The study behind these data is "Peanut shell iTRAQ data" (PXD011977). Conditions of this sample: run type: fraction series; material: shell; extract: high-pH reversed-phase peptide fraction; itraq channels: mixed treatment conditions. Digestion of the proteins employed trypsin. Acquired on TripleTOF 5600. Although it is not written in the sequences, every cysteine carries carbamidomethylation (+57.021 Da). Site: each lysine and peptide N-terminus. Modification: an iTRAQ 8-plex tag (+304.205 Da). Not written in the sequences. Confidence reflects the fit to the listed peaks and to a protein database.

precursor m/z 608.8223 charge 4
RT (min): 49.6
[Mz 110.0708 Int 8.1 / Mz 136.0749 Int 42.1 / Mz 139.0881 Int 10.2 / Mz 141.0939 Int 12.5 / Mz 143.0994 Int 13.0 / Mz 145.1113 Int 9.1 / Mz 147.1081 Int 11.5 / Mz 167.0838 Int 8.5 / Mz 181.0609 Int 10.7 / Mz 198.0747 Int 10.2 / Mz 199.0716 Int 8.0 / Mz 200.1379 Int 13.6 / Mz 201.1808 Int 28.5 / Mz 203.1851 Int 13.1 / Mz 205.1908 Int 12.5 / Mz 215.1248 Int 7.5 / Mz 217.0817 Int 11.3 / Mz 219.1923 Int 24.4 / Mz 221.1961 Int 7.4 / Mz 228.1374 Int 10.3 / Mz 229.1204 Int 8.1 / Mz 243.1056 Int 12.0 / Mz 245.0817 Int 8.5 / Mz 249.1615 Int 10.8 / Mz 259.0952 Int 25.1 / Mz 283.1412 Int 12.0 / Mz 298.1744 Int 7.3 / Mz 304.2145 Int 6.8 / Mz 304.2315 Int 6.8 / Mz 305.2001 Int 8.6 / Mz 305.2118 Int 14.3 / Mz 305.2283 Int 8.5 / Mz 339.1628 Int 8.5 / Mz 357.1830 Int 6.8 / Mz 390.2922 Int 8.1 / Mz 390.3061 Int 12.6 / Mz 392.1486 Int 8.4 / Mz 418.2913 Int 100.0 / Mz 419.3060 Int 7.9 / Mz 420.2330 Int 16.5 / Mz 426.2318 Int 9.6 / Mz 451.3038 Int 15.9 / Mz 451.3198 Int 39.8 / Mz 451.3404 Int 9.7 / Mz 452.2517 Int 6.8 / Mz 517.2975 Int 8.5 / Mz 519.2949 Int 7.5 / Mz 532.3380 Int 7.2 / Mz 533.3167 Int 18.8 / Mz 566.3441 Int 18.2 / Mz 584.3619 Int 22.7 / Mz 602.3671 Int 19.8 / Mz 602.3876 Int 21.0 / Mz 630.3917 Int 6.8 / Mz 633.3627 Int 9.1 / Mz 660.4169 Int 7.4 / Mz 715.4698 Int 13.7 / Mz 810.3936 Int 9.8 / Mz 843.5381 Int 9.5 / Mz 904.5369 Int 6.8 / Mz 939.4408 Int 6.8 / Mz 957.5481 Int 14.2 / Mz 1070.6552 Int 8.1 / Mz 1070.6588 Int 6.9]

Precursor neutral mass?
Neutral mass = 4 × (m/z − 1.00728) = 2431.260 Da.

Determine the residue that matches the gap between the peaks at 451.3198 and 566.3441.
Delta = 115.0243; match: aspartate (D) (residue mass 115.0269).

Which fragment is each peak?
451.3198 y1 +K, 566.3441 y2 +D, 939.4408 y5 +EDE, 418.2913 b1 +L, 602.3876 b3 +PS, 715.4698 b4 +I, 843.5381 b5 +Q, 957.5481 b6 +N, 1070.6552 b7 +I, 584.3619 b3-18, 390.3061 a1, 392.1486 internal FED, 136.0749 imm Y, 305.2118 cleaved tag

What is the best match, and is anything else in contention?
LPSIQNIIYFEDEDK [very high, 99%]

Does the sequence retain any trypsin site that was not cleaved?
Missed sites: 0.

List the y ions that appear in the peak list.
y1, y2 and y5.

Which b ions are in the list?
b1, b3, b4, b5, b6 and b7.

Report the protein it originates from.
AMP-dependent synthetase/ligase domain-containing protein (Ahy_A09g045562, A0A445BMM9), residues 229 to 243; the same sequence is also encoded elsewhere (other genes: 1).